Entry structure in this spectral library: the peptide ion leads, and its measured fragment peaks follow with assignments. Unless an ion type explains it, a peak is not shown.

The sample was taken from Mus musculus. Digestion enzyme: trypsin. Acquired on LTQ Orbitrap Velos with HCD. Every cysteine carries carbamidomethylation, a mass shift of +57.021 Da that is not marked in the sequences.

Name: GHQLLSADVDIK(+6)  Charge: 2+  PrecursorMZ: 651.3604
110.072, 0.22 H immonium
135.122, 0.23 y1-H2O
136.106, 0.18 y1-NH3
153.133, 0.41 y1
167.093, 0.18 a2
195.088, 1.00 b2
201.123, 0.18 int(LS)
266.218, 0.42 y2
305.136, 0.17 b3-H2O
323.147, 0.44 b3
381.243, 0.07 y3
436.231, 0.15 b4
480.311, 0.16 y4
549.313, 0.06 b5
753.410, 0.07 y7
866.489, 0.21 y8
979.573, 0.05 y9
980.575, 0.06 y9+i
1090.602, 0.06 y10-NH3
1107.626, 0.08 y10
Confidence in the match: very strong, 99%

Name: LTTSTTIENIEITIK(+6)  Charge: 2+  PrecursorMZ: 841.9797
135.122, 0.20 y1-H2O
136.106, 0.16 y1-NH3
153.133, 0.62 y1
171.076, 0.23 int(TS-H2O)
175.108, 0.15 int(TT-CO)
185.092, 0.39 int(TT-H2O)
187.144, 0.98 a2
189.087, 0.12 int(TS)
197.129, 0.77 b2-H2O
200.140, 0.18 int(NI-CO)
203.103, 0.16 int(TT)
215.140, 0.79 b2
228.134, 0.43 int(NI)
243.133, 0.18 int(IE)
266.216, 0.15 y2
298.176, 0.60 b3-H2O
357.177, 0.17 int(IEN)
367.266, 0.69 y3
385.211, 0.12 b4-H2O
480.349, 0.47 y4
609.392, 0.58 y5
836.514, 0.24 y7
965.557, 1.00 y8
1078.633, 0.64 y9
1179.681, 0.41 y10
1280.716, 0.22 y11
1367.766, 0.17 y12
1468.833, 0.15 y13
Confidence in the match: very strong, 99%

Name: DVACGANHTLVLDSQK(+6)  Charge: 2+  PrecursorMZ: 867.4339
101.071, 0.11 Q immonium
133.043, 0.34 C(cam) immonium
135.123, 0.46 y1-H2O
136.107, 0.18 y1-NH3
153.134, 0.42 y1
187.108, 1.00 a2
215.102, 0.78 b2
216.100, 0.12 int(SQ)
229.119, 0.12 int(LD)
232.075, 0.13 int(AC)
263.179, 0.10 y2-H2O
264.165, 0.19 y2-NH3
286.140, 0.18 b3
368.228, 0.59 y3
483.252, 0.59 y4
596.336, 0.49 y5
695.401, 0.31 y6
724.866, 0.34 y13^2
760.388, 0.36 y14^2
808.489, 0.13 y7
858.919, 0.17 parent-NH3^2
909.535, 0.15 y8
1021.457, 0.14 b10-H2O
1039.464, 0.12 b10
1138.528, 0.30 b11
1288.681, 0.16 y12
Confidence in the match: very strong, 99%